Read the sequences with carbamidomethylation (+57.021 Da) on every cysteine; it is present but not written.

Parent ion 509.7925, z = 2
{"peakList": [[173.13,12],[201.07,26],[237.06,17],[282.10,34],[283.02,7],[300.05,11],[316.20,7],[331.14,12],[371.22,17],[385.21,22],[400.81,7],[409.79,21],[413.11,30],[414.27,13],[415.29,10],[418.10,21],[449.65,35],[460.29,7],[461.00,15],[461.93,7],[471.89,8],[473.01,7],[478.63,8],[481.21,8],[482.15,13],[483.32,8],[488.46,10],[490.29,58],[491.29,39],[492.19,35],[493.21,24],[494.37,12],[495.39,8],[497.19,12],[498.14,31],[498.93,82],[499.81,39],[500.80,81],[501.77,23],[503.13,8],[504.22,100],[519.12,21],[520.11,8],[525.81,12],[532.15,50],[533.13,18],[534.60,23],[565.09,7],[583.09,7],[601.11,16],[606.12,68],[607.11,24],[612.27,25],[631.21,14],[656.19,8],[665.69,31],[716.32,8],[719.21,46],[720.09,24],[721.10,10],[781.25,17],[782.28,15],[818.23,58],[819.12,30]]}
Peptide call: VTVISTSPSK, 99%
Modified residues: none
Chemical formula: C44H79N11O16
Theoretical neutral mass: 1017.5706 Da
Error: -0.2 ppm
Matched intensity: 40%
Backbone bonds with an ion: 7 of 9
Measured neutral mass: 1017.570 Da
Order taken from the database: P8-K10
Ion assignments: 500.80 prec-H2O++; 606.12 y6; 818.23 y8; 719.21 y7; 282.10 b3-H2O; 819.12 y8 13C; 413.11 b4; 201.07 b2; 720.09 y7 13C; 607.11 y6 13C; 385.21 a4; 418.10 y4; 409.79 y8++; 519.12 y5; 601.11 b6; 482.15 b5-H2O; 331.14 y3; 173.13 a2; 300.05 b3; 520.11 y5 13C; 583.09 b6-H2O; 460.29 y9++

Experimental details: enzyme=trypsin. Peptide fragmentation: CID. Expect fragment mass errors of up to 0.5 m/z.